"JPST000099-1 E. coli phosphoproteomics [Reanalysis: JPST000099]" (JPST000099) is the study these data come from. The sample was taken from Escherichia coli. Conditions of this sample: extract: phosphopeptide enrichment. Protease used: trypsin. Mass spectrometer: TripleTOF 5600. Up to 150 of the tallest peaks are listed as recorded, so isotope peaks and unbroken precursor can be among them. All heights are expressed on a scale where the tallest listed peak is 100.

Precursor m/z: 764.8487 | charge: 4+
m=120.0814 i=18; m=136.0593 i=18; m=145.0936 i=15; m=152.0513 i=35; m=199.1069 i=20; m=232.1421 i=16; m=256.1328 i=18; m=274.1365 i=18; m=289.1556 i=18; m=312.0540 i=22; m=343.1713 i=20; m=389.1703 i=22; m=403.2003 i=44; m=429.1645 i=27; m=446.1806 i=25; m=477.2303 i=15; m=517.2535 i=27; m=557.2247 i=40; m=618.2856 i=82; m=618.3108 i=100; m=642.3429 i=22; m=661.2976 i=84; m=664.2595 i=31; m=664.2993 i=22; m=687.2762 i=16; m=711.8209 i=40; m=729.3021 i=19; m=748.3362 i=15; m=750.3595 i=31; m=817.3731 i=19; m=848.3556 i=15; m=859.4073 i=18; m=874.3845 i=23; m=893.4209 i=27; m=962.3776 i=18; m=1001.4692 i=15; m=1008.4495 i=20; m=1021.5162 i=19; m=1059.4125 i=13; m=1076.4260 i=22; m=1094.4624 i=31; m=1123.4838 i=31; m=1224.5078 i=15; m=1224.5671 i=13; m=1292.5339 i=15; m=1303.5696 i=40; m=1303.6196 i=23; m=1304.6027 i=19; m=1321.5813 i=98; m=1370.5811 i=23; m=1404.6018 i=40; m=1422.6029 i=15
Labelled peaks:
y2: 232.14
y4: 403.20
y5: 517.25
y6: 618.29
y8: 893.42
y9: 1008.45
y10: 1123.48
y11: 1224.51
y12: 1321.58
y12²⁺: 661.30
y13: 1422.60
y13²⁺: 711.82
b3: 274.14
b4: 389.17
b7: 664.26
b11: 1094.46
b13: 1292.53
y7-NH3: 748.34
y12-H2O: 1303.57
y13-H2O: 1404.60
y15-H2O²⁺: 817.37
y16-NH3²⁺: 874.38
b3-H2O: 256.13
b9-H2O: 848.36
b10-H2O: 962.38
b11-H2O: 1076.43
int PT: 199.11
int PTDD: 429.16
int PTLQTT: 642.34
Imm-F: 120.08
ID: ATTDSGMTTNNPTLQTTPTDDQFTNNGGR
Probability correct: 0.99
Explained intensity: 63%
Bonds covered: 15 of 28
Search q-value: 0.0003
Precursor neutral mass: 3055.366 Da